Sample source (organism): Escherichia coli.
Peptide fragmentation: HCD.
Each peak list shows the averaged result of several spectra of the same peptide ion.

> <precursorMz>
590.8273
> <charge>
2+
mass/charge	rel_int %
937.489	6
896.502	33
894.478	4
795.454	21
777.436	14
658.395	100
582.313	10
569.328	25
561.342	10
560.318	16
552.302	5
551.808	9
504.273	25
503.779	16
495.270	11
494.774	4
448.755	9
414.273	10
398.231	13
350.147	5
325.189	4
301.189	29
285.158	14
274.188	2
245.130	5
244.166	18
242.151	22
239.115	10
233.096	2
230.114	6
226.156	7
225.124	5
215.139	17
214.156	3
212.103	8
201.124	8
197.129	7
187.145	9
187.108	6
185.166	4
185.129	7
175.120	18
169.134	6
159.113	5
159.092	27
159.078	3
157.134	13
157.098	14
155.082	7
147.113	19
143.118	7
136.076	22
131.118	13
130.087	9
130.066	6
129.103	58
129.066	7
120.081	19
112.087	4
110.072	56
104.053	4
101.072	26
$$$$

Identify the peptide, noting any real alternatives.
[+43.0058]-LQTHPFLGPK
Confidence in the match: 99%

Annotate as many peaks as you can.
imm Q = 101.072, imm H = 110.072, imm F = 120.081, a1 = 129.103, y1-17 = 130.087, y1 = 147.113, int(GP) = 155.082, b1 = 157.098, int(QT-18) = 212.103, y2-18 = 226.156, int(QT) = 230.114, int(TH) = 239.115, y2 = 244.166, int(PF) = 245.130, b2 = 285.158, y3 = 301.189, y7(2+) = 398.231, y4 = 414.273, y8(2+) = 448.755, int(HPFL) = 495.270, y9-18(2+) = 503.779, y9-17(2+) = 504.273, y5 = 561.342, prec-17(2+) = 582.313, y6 = 658.395, y7 = 795.454, y8 = 896.502, b8 = 937.489

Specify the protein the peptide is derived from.
Ribosomal RNA small subunit methyltransferase A (rsmA, P06992), residues 75 to 84.

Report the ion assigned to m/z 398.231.
The peak at m/z 398.231 is assigned to y7(2+), which represents the last 7 residues (HPFLGPK), charge 2+.

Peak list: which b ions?
b1, b2 and b8.